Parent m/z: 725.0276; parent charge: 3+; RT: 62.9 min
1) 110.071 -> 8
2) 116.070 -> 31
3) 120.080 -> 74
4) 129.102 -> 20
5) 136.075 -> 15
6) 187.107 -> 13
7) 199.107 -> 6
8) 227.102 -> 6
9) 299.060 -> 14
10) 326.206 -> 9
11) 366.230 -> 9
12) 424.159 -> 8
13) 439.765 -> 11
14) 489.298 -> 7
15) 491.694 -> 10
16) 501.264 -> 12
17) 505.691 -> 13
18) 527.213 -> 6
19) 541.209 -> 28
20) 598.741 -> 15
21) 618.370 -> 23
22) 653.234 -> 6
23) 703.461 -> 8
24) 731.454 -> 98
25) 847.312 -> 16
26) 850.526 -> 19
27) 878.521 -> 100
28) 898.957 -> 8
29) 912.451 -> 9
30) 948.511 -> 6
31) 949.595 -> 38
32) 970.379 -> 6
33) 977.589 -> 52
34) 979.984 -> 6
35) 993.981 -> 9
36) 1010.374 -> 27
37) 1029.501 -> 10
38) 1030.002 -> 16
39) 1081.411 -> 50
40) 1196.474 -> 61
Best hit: RPIPPGLFVPECDAHGHYAP
P(correct): 90%
Error: +1.6 ppm
Backbone bonds with an ion: 8 of 19
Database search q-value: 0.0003
Protein match: Nidogen-1 (NID1, P14543)
Residues: 867-886
Organism: Homo sapiens
Observed mass: 2172.061 Da
Order taken from the database: R1-G6, P10-E11, C12-H17
Labelled peaks:
1) 110.071 -> 8 [imm(H)]
2) 116.070 -> 31 [y1+]
3) 120.080 -> 74 [imm(F)]
4) 129.102 -> 20 [?]
5) 136.075 -> 15 [imm(Y)]
6) 187.107 -> 13 [y2+]
7) 199.107 -> 6 [internal PE-CO]
8) 227.102 -> 6 [internal PE]
9) 299.060 -> 14 [?]
10) 326.206 -> 9 [?]
11) 366.230 -> 9 [b7++]
12) 424.159 -> 8 [?]
13) 439.765 -> 11 [b8++]
14) 489.298 -> 7 [b9++]
15) 491.694 -> 10 [?]
16) 501.264 -> 12 [?]
17) 505.691 -> 13 [?]
18) 527.213 -> 6 [?]
19) 541.209 -> 28 [y10-H2O++]
20) 598.741 -> 15 [y11++]
21) 618.370 -> 23 [b6+]
22) 653.234 -> 6 [internal PECDAH]
23) 703.461 -> 8 [a7+]
24) 731.454 -> 98 [b7+]
25) 847.312 -> 16 [?]
26) 850.526 -> 19 [a8+]
27) 878.521 -> 100 [b8+]
28) 898.957 -> 8 [?]
29) 912.451 -> 9 [b17++]
30) 948.511 -> 6 [?]
31) 949.595 -> 38 [a9+]
32) 970.379 -> 6 [y9+]
33) 977.589 -> 52 [b9+]
34) 979.984 -> 6 [?]
35) 993.981 -> 9 [b18++]
36) 1010.374 -> 27 [?]
37) 1029.501 -> 10 [b19++]
38) 1030.002 -> 16 [b19++ isotope]
39) 1081.411 -> 50 [y10-H2O+]
40) 1196.474 -> 61 [y11+]

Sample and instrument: In terms of species, the sample is from Homo sapiens. HLA class I (W6/32) and class II (Tü39, L243) peptide complexes immunoaffinity purified from tissue; peptides analysed by reversed-phase nanoLC-MS/MS on LTQ Orbitrap, five technical replicates per sample; Proteome Discoverer search, unspecific cleavage, 5% FDR. Experimental condition: material: tumor tissue; clinical group: clear cell renal cell carcinoma; extract: HLA class II peptides (Tü39 and L243 immunoprecipitation). There was no protease digestion in this experiment. Instrument: LTQ Orbitrap, HCD.